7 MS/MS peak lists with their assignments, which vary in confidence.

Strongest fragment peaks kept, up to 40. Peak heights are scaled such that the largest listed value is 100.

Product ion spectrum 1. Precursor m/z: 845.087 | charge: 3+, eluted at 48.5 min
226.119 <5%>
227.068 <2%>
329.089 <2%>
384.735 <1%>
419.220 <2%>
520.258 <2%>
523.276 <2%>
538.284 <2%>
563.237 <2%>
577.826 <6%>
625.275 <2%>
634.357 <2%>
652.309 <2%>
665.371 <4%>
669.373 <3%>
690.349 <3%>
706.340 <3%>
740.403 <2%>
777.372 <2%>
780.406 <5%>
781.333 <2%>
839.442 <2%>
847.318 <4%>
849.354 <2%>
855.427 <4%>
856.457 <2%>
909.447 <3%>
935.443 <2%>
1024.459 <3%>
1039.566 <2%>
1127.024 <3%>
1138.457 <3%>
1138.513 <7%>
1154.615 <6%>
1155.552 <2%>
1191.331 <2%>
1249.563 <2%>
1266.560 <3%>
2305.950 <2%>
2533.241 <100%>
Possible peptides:
1. HRVFEVSLADLQNDEDQAYRK (prob. 0.90)
Elemental formula: C109H169N33O37
Matched intensity: 68%
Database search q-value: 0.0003
Labelled peaks: prec+ 2533.241, y9+ 1138.513, b10+ 1154.615, y6+ 780.406, y5+ 665.371, y7+ 909.447, y8+ 1024.459, y10+ 1266.560, b9+ 1039.566, b7-H2O++ 419.220, b4-NH3+ 523.276, y10-NH3++ 625.275, b5-NH3+ 652.309, y10-NH3+ 1249.563

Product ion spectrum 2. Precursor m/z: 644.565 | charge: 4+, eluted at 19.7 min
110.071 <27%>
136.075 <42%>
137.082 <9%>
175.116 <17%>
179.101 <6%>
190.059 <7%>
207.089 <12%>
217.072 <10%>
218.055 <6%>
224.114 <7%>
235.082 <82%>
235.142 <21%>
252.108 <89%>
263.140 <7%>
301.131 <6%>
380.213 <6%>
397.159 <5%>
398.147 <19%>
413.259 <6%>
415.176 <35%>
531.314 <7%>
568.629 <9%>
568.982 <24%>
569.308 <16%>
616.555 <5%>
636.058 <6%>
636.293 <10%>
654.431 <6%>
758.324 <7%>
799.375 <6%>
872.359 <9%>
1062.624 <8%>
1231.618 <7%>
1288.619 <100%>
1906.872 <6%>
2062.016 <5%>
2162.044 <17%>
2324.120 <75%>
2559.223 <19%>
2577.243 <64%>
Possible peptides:
1. NHYVEGGDAGNREDYINQLVRR (prob. 0.90)
Elemental formula: C108H167N37O37
Matched intensity: 57%
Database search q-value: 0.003
Labelled peaks: b2+ 252.108, b2-NH3+ 235.082, y20+ 2324.120, immonium Y 136.075, b3+ 415.176, immonium H 110.071, int YV-CO 235.142, b3-NH3+ 398.147, y1+ 175.116, b8+ 872.359, y14+++ 568.629, y8++ 531.314, a2+ 224.114, int YV 263.140, int HY 301.131, y3-NH3+ 413.259, y18+ 2062.016, b3-H2O+ 397.159

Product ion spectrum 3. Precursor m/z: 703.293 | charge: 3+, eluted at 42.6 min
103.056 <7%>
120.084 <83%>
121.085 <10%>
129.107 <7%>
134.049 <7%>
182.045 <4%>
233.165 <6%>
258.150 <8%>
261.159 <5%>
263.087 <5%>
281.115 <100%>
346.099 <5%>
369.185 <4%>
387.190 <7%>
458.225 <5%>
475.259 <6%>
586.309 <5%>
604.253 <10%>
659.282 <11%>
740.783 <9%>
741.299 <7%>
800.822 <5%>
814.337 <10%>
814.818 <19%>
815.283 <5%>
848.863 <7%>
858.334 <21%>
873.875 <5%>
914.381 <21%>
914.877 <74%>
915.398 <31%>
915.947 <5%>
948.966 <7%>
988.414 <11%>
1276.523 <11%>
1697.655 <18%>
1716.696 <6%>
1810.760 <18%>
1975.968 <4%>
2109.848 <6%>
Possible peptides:
1. KEEAKEESDDDM[Oxidation]GFSLFD (prob. 0.90)
Elemental formula: C88H130N20O38S
Matched intensity: 36%
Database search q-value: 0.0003
Labelled peaks: y2+ 281.115, b16++ 914.381, b16-NH3+ 1810.760, b15-NH3+ 1697.655, b11+ 1276.523, b14++ 814.337, b13++ 740.783, b2+ 258.150, b3+ 387.190, b4+ 458.225, b5+ 586.309

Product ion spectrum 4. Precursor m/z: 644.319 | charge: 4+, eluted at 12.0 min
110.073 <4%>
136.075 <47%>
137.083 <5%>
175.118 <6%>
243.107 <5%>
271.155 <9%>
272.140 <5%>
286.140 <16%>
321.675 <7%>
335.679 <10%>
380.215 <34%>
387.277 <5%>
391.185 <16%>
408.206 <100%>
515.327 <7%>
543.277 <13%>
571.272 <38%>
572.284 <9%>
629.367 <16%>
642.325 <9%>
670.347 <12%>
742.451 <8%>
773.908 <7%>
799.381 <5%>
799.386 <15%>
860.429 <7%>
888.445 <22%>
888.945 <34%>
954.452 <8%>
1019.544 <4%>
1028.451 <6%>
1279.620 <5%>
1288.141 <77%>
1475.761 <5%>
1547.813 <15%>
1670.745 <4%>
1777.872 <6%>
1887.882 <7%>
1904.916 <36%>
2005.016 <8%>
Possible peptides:
1. RNHYVEGGDAGNRENYINQLVR (prob. 0.99)
Elemental formula: C108H168N38O36
Matched intensity: 74%
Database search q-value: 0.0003
Labelled peaks: b3+ 408.206, immonium Y 136.075, b4+ 571.272, y17+ 1904.916, y16++ iso1 888.945, a3+ 380.215, y16++ 888.445, y5+ 629.367, b4++ 286.140, b3-NH3+ 391.185, b6+ 799.386, a4+ 543.277, b5+ 670.347, b5++ 335.679, b2+ 271.155, y6+ 742.451, y17-NH3+ 1887.882, y4+ 515.327, y13++ 773.908, y1+ 175.118, b9+ 1028.451, y3+ 387.277, y12+ 1475.761, int NQ 243.107, y8+ 1019.544, immonium H 110.073

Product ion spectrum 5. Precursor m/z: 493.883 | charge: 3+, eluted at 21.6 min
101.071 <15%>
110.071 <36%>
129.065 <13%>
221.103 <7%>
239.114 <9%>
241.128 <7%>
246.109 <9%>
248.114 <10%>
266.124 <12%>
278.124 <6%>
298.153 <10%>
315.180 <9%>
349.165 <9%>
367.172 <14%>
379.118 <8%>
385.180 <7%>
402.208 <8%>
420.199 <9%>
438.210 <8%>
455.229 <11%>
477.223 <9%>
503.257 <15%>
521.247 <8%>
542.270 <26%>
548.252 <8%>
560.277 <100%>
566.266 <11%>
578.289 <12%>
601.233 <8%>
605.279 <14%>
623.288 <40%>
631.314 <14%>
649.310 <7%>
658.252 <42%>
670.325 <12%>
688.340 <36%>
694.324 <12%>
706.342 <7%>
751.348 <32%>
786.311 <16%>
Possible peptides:
1. AGHTAGAGAGAGTRASS[Phospho] (prob. 0.85)
2. AGHTAGAGAGAGTRAS[Phospho]S (prob. 0.15)
Localization is not certain.
Elemental formula: C54H91N22O25P
Matched intensity: 79%
Labelled peaks for the leading candidate: y6-H3PO4+ 560.277, y6+ 658.252, b8+ 623.288, immonium H 110.071, y8-H3PO4+ 688.340, b10+ 751.348, y8+ 786.311, y5-H3PO4+ 503.257, a2+ 101.071, b4+ 367.172, y7-H3PO4+ 631.314, b8-H2O+ 605.279, b2+ 129.065, b9+ 694.324, b3+ 266.124, b7+ 566.266, b3-H2O+ 248.114, y3-H3PO4+ 246.109, b4-H2O+ 349.165, b5-H2O+ 420.199, b6-H2O+ 477.223, b6-H2O++ 239.114, b7-H2O+ 548.252, y5+ 601.233, b5+ 438.210, y4-H3PO4+ 402.208

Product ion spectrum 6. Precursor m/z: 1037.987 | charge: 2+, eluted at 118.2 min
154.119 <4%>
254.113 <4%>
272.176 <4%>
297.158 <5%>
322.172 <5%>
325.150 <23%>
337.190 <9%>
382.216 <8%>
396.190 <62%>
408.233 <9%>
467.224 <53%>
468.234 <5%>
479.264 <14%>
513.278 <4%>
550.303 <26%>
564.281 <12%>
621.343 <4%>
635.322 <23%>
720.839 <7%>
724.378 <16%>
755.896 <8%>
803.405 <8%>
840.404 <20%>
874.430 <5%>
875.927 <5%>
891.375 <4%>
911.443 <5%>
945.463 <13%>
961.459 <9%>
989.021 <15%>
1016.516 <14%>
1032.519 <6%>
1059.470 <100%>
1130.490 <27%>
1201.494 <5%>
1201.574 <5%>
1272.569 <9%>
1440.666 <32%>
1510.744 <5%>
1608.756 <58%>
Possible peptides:
1. [Gln->pyro-Glu]-QAAAAAPAPAAAAPAS[Phospho]PGGGPSPR (prob. 0.99)
Elemental formula: C86H136N27O31P
Matched intensity: 85%
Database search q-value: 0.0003
Labelled peaks: y11+ 1059.470, b5+ 396.190, y18+ 1608.756, b6+ 467.224, y16+ 1440.666, y12+ 1130.490, b4+ 325.150, b8+ 635.322, y19++ 840.404, y8+ 724.378, b13+ 1016.516, int PAPAAA 479.264, b12+ 945.463, b7+ 564.281, y14+ 1272.569, int APAP 337.190, y18-H3PO4++ 755.896, b10+ 803.405, y16++ 720.839, y12-H3PO4+ 1032.519, a4+ 297.158, b11+ 874.430, y20++ 875.927, y21++ 911.443, b3+ 254.113, y2+ 272.176, y5+ 513.278, y9+ 891.375

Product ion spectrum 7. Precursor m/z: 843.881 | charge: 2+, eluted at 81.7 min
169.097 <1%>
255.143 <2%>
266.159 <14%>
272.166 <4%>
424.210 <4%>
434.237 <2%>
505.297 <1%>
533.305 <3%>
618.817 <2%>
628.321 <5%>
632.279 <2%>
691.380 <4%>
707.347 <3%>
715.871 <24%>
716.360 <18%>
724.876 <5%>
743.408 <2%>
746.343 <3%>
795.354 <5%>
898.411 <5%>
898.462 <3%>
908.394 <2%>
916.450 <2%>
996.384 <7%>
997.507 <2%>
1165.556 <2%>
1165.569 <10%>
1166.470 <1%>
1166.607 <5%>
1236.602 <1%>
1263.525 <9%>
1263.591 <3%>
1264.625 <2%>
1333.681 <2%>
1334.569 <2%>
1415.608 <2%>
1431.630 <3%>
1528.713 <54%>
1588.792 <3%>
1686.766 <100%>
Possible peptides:
1. SAPPAPAVS[Phospho]GGSGGGGGAPR (prob. 0.55)
2. SAPPAPAVSGGS[Phospho]GGGGGAPR (prob. 0.30)
Localization is not certain.
Labelled peaks for the leading candidate: prec+ 1686.766, y18+ 1528.713, y18-H3PO4++ 715.871, y15-H3PO4+ 1165.569, y15+ 1263.525, y12+ 996.384, y8+ 628.321, y12-H3PO4+ 898.411, y2+ 272.166, b8+ 691.380, y17+ 1431.630, int PPAPAV 533.305, y17-H3PO4+ 1333.681, y2-NH3+ 255.143, y15++ 632.279, y16-H3PO4++ 618.817, y16+ 1334.569, b18+ 1415.608, int PPAPA 434.237, y16-H3PO4+ 1236.602, int AP 169.097

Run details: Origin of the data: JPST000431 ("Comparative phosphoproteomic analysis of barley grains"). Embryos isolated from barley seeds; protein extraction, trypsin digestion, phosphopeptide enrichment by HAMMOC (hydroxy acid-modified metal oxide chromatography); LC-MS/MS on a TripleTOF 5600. Digestion was done with trypsin. The peptides were measured on TripleTOF 5600.